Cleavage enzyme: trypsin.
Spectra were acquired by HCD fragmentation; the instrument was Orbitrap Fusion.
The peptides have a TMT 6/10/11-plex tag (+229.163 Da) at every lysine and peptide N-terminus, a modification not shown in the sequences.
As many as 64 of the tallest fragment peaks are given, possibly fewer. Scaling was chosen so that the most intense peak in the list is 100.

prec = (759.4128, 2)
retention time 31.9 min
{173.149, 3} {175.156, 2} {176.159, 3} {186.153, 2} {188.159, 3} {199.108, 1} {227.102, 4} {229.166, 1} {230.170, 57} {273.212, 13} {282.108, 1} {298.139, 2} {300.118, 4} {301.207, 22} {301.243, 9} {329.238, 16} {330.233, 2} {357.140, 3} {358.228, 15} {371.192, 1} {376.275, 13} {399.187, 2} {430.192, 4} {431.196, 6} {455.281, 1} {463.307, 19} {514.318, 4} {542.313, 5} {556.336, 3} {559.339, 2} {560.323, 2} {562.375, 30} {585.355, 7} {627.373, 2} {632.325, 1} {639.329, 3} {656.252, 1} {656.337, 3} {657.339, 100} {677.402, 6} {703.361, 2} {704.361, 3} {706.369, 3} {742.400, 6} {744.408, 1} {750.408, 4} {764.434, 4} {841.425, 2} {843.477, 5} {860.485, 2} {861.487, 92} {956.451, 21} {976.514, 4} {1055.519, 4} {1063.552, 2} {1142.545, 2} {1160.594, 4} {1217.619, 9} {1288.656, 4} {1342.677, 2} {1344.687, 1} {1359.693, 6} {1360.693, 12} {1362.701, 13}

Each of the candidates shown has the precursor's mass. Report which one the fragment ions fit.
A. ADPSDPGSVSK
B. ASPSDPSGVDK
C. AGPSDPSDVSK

It's C: AGPSDPSDVSK. Match counts for b and y ions: 8 for A, 4 for B and 19 for C.

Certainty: very high, 99%
Explained peaks: 376.275 y1 +K; 463.307 y2 +S; 562.375 y3 +V; 677.402 y4 +D; 764.434 y5 +S; 861.487 y6 +P; 976.514 y7 +D; 1063.552 y8 +S; 1160.594 y9 +P; 1217.619 y10 +G; 301.207 b1 +A; 358.228 b2 +G; 455.281 b3 +P; 542.313 b4 +S; 657.339 b5 +D; 841.425 b7 +PS; 956.451 b8 +D; 1055.519 b9 +V; 1142.545 b10 +S; 843.477 y6-H2O; 639.329 b5-H2O; 273.212 a1; 330.233 a2; 514.318 a4; 750.408 precursor-H2O 2+; 282.108 PSD-H2O internal; 300.118 PSD internal; 357.140 GPSD internal; 399.187 PSDV internal; 230.170 cleaved tag